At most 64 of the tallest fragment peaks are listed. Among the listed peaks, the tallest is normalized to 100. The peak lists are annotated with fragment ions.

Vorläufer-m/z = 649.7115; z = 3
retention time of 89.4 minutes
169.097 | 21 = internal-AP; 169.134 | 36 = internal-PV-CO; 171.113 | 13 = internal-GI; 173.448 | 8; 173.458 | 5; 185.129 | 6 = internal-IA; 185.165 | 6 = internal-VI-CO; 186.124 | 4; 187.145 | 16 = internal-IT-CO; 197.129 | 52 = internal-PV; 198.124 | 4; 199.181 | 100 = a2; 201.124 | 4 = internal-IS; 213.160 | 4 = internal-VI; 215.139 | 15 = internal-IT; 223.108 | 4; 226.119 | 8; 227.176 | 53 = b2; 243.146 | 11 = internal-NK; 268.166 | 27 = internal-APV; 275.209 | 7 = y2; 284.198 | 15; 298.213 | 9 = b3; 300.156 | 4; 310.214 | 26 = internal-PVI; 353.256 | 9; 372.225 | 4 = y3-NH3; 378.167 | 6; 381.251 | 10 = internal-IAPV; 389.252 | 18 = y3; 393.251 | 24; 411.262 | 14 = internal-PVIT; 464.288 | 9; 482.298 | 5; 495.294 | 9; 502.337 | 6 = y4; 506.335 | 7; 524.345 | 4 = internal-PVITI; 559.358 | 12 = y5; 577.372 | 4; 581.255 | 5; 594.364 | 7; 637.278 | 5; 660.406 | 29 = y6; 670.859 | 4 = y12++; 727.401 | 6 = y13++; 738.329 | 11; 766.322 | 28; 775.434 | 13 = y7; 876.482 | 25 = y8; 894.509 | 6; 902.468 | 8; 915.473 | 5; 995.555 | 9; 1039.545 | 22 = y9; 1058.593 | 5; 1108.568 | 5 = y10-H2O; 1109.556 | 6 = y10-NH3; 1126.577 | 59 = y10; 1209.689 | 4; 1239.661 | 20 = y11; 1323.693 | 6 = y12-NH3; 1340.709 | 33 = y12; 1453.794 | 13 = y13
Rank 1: IIAPVITISYTDTGINKK
Confidence: almost certain, 99%
Could also be: none
Mods: none; Calculated monoisotopic mass: 1946.1088 Da; Explained intensity: 76%; Bonds covered: 14 of 17; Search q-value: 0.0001; Protein match: Inner membrane protein CreD (HMPREF0397_1237, D5RDF2); Location: 67-84; Neutral mass: 1946.113 Da

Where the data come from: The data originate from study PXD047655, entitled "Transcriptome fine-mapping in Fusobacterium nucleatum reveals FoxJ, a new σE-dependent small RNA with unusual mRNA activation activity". The sample was obtained from Fusobacterium nucleatum subsp. nucleatum ATCC 23726. Sample details: strain: ATCC 23726; material: cells; genome: NZ_CP028109.1. The sample was digested using trypsin. Fragmentation: HCD; instrument: Orbitrap Fusion.